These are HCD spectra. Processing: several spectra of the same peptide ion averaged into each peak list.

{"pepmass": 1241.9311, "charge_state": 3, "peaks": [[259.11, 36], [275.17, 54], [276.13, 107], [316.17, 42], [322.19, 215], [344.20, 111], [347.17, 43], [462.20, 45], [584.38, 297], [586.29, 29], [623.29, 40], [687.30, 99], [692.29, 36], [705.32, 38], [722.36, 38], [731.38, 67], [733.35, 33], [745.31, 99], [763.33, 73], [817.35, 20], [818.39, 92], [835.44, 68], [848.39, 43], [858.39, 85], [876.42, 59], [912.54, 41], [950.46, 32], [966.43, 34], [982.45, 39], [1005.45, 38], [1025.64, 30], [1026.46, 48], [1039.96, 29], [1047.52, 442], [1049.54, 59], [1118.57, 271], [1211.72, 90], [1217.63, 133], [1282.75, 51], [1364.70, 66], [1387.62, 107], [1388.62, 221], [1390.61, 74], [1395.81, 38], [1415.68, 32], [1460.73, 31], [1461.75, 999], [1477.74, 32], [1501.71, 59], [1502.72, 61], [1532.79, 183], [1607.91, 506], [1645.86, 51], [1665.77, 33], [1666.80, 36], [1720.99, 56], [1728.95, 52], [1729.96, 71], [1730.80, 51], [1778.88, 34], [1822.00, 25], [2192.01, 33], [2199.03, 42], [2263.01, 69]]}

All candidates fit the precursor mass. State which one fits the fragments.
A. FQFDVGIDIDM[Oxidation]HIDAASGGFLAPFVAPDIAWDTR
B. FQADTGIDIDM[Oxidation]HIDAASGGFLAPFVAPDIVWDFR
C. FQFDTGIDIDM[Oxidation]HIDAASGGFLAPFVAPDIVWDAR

Result: B, FQADTGIDIDM[Oxidation]HIDAASGGFLAPFVAPDIVWDFR. Number of matched b and y ions: 2 for A, 24 for B and 1 for C.

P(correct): 99%
Ion assignments:
259.11: b2-NH3
276.13: b2
316.17: internal APF
322.19: y2
344.20: internal PFV
347.17: b3
462.20: b4
623.29: y4
705.32: y5-NH3
722.36: y5
731.38: y12²⁺
733.35: b7
835.44: y6
848.39: b8
950.46: y7
966.43: b19²⁺
1039.96: b20²⁺
1047.52: y8
1118.57: y9
1217.63: y10
1364.70: y11
1461.75: y12
1501.71: b29²⁺
1532.79: y13
1645.86: y14
1730.80: b16
2192.01: b21
2199.03: b22-CH4SO
2263.01: b22